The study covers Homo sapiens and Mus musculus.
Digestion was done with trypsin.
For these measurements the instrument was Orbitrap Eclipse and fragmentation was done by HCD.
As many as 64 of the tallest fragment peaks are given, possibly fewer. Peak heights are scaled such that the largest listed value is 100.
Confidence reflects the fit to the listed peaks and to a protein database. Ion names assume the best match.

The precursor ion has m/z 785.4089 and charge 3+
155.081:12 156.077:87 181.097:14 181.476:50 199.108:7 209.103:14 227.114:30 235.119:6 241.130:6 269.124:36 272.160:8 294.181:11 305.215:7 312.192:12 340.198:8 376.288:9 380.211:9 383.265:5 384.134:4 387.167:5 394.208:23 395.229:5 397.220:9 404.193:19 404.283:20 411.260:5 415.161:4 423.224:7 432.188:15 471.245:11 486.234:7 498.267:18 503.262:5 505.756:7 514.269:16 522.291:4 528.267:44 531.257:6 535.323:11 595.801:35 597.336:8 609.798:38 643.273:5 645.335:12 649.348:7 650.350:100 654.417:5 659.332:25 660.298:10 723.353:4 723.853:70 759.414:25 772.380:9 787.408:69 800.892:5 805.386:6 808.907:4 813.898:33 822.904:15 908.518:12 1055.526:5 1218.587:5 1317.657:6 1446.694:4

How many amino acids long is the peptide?
Peptide length = 19 residues.

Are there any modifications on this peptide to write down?
Yes. Modification entry: a TMTpro tag on the N-terminus.

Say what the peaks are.
internal PG = 155.08, y1+ = 156.08, internal PT-H2O = 181.10, internal PT = 199.11, y2-H2O+ = 209.10, y2+ = 227.11, internal HP = 235.12, internal PGN = 269.12, internal TGL = 272.16, internal PTI-H2O = 294.18, tag ion = 305.22, internal PTI = 312.19, y3+ = 340.20, a1+ = 376.29, internal MDH = 384.13, b4++ = 394.21, y4+ = 397.22, b1+ = 404.28, internal PTIV = 411.26, internal PGNY = 432.19, b6++ = 471.25, y5+ = 498.27, b7++ = 528.27, internal PGNYV = 531.26, b2+ = 535.32, y6+ = 597.34, b8++ = 609.80, b3+ = 650.35, b9++ = 659.33, internal PGNYVE = 660.30, b10++ = 723.85, a4+ = 759.41, b11++ = 772.38, b4+ = 787.41, b12-H2O++ = 813.90, b12++ = 822.90, y9+ = 908.52, b7+ = 1055.53, b8+ = 1218.59, b9+ = 1317.66, b10+ = 1446.69

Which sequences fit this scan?
[TMTpro]-VMDHPGNYVEPTIVTGLAH (0.99)

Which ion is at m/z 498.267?
mz=498.267; ion=y5+; description=the last 5 residues (TGLAH), charge 1+